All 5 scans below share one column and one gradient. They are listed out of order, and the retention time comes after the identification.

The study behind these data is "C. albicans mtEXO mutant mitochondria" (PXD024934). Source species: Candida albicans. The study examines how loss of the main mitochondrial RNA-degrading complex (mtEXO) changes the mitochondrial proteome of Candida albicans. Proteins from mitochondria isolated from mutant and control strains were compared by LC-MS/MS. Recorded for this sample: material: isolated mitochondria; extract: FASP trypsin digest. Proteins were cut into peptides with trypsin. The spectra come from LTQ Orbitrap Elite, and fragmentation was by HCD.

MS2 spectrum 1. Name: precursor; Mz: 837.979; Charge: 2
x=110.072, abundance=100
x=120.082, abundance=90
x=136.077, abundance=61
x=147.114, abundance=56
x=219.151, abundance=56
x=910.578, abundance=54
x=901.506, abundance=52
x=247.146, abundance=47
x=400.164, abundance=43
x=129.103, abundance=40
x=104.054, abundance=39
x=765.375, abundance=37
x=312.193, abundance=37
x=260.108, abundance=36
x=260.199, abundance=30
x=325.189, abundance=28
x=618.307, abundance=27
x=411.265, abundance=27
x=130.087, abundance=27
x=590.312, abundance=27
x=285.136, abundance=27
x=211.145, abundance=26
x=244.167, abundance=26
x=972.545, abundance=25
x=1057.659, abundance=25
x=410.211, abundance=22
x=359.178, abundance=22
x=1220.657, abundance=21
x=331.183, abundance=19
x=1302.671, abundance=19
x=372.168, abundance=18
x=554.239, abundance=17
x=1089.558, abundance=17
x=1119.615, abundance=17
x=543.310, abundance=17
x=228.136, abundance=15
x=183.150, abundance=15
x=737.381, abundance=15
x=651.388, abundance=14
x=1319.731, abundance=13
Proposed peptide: FVYAHFPINVNIIK (confidence 99%)
Fragment matches: 147.114: y_1, 260.199: y_2, 910.578: y_8, 247.146: b_2, 410.211: b_3, 618.307: b_5, 765.375: b_6, 1089.558: b_9, 1302.671: b_11, 129.103: y_1-H2O, 130.087: y_1-NH3, 219.151: a_2, 590.312: a_5, 737.381: a_6, 183.150: int(PI-CO), 211.145: int(PI), 228.136: int(IN), 285.136: int(HF), 325.189: int(PIN), 372.168: int(YAH), 651.388: int(PINVNI), 110.072: imm. H, 120.082: imm. F, 136.077: imm. Y
RT: 119.3 min

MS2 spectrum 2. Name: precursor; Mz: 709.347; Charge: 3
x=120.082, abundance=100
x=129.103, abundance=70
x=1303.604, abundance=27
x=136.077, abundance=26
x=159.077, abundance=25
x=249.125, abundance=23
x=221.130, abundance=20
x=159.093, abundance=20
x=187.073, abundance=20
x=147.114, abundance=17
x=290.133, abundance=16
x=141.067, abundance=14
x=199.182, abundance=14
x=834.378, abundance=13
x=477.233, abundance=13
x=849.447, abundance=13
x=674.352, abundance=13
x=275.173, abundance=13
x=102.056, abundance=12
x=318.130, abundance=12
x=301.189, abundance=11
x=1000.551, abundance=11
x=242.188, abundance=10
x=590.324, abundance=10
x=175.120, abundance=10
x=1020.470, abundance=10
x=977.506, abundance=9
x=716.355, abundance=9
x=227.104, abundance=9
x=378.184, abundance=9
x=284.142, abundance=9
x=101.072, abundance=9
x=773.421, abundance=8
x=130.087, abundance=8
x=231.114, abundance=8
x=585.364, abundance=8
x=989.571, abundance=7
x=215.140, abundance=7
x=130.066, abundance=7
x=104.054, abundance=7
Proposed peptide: GEFTFLKPWWDEISDGAK (confidence 99%)
Fragment matches: 147.114: y_1, 275.173: y_3, 477.233: y_5, 590.324: y_6, 1020.470: y_9, 1303.604: y_11, 716.355: y_12²⁺, 187.073: b_2, 129.103: y_1-H2O, 130.087: y_1-NH3, 159.077: a_2, 221.130: int(FT-CO), 231.114: int(FT-H2O), 242.188: int(LK), 249.125: int(FT), 284.142: int(PW), 102.056: imm. E, 120.082: imm. F, 159.093: imm. W
RT: 155.5 min

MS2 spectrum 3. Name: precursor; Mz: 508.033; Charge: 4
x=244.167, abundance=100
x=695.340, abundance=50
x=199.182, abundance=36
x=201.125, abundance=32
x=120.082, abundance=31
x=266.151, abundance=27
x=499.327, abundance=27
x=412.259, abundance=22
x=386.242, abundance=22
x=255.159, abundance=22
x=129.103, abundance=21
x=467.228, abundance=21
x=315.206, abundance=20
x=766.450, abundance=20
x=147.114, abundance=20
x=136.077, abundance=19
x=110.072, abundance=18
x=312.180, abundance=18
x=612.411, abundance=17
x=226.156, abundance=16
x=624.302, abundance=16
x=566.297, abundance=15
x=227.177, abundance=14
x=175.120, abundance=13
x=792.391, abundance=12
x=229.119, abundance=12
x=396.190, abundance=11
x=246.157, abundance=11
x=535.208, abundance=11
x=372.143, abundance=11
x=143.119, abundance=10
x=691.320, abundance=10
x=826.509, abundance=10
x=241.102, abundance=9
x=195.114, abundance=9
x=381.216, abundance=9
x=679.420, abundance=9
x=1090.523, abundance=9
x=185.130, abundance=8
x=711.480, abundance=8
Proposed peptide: DLTHVEPPSNIDVILAAPK (confidence 99%)
Fragment matches: 147.114: y_1, 244.167: y_2, 315.206: y_3, 386.242: y_4, 499.327: y_5, 612.411: y_6, 711.480: y_7, 826.509: y_8, 229.119: b_2, 467.228: b_4, 566.297: b_5, 695.340: b_6, 792.391: b_7, 1090.523: b_10, 129.103: y_1-H2O, 226.156: y_2-H2O, 201.125: a_2, 185.130: int(LA), 195.114: int(PP), 199.182: int(IL-CO), 227.177: int(IL), 396.190: int(PPSN), 624.302: int(PPSNID), 110.072: imm. H
RT: 115.4 min

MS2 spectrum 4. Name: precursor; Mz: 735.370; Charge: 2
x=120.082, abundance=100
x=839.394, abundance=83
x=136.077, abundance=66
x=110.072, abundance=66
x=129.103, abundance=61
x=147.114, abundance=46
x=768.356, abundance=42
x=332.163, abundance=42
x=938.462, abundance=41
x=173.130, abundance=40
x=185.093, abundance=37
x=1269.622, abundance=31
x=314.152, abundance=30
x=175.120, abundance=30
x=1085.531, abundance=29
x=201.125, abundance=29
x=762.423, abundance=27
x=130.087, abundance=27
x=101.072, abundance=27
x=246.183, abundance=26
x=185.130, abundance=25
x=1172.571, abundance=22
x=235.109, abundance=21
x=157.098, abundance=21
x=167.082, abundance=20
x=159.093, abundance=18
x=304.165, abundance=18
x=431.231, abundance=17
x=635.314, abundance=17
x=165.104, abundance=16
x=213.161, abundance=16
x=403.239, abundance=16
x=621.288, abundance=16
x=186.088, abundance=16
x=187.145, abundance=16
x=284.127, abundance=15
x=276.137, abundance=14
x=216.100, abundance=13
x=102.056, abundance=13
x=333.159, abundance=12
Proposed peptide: VTPSFVAFTSEER (confidence 99%)
Fragment matches: 175.120: y_1, 304.165: y_2, 621.288: y_5, 768.356: y_6, 839.394: y_7, 938.462: y_8, 1085.531: y_9, 1172.571: y_10, 1269.622: y_11, 635.314: y_11²⁺, 201.125: b_2, 173.130: a_2, 157.098: int(PS-CO), 167.082: int(PS-H2O), 185.093: int(PS), 235.109: int(SF), 314.152: int(PSF-H2O), 332.163: int(PSF), 431.231: int(PSFV), 102.056: imm. E, 120.082: imm. F
RT: 92.9 min

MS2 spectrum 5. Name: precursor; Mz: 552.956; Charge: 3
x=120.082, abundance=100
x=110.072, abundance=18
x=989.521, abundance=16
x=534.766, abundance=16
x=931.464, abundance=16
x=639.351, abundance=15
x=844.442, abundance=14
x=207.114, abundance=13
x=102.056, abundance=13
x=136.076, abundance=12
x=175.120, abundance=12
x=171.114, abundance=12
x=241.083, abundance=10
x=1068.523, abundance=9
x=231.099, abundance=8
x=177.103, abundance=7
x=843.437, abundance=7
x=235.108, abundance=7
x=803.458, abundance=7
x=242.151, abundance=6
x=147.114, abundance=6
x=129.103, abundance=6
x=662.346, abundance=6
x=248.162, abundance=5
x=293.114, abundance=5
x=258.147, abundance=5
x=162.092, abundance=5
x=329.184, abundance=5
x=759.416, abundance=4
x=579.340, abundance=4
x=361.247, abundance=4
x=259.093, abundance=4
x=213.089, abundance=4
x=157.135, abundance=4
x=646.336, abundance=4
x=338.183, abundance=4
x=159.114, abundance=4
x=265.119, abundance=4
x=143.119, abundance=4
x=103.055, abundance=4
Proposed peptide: FSVAAIHGDLSQQQR (confidence 99%)
Fragment matches: 175.120: y_1, 646.336: y_5, 759.416: y_6, 931.464: y_8, 1068.523: y_9, 534.766: y_9²⁺, 662.346: y_12²⁺, 235.108: b_2, 207.114: a_2, 143.119: int(VA-CO), 171.114: int(VA), 242.151: int(VAA), 258.147: int(SVA), 329.184: int(LSQ), 110.072: imm. H, 120.082: imm. F
RT: 64.9 min